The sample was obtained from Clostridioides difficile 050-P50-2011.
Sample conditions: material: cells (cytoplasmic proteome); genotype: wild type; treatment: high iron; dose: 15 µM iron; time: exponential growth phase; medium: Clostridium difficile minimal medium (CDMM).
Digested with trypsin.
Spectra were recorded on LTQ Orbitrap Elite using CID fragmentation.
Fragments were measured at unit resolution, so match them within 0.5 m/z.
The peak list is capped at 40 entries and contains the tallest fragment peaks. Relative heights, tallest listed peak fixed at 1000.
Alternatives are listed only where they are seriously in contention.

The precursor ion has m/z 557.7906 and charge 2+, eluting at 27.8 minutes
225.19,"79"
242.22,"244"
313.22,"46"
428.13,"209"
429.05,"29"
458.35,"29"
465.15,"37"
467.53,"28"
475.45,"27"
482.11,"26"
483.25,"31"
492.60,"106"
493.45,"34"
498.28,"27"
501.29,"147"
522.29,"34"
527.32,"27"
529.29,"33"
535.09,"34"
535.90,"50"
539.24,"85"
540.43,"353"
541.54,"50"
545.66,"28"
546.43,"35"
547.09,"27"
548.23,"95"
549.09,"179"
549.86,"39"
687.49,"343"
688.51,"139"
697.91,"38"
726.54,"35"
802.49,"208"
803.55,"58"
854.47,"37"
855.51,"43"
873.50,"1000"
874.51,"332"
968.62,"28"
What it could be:
1. IQADPDSIQK 99%
Calculated mass: 1113.5666 Da; Error: +0.0 ppm; Source protein: PTS system, fructose/mannitol family IIC component (CD630_23250, Q185J8); Residues: 209-218; Organism: Clostridioides difficile; Observed mass: 1113.567 Da
Matched peaks:
mz,ion
225.19,b2-NH3
242.22,b2
313.22,b3
428.13,b4
429.05,b4 iso1
458.35,y4-NH3
475.45,y4
492.60,y9-H2O²⁺
501.29,y9²⁺
549.09,precursor-H2O²⁺
687.49,y6
688.51,y6 iso1
802.49,y7
803.55,y7 iso1
855.51,y8-H2O
873.50,y8
874.51,y8 iso1
968.62,b9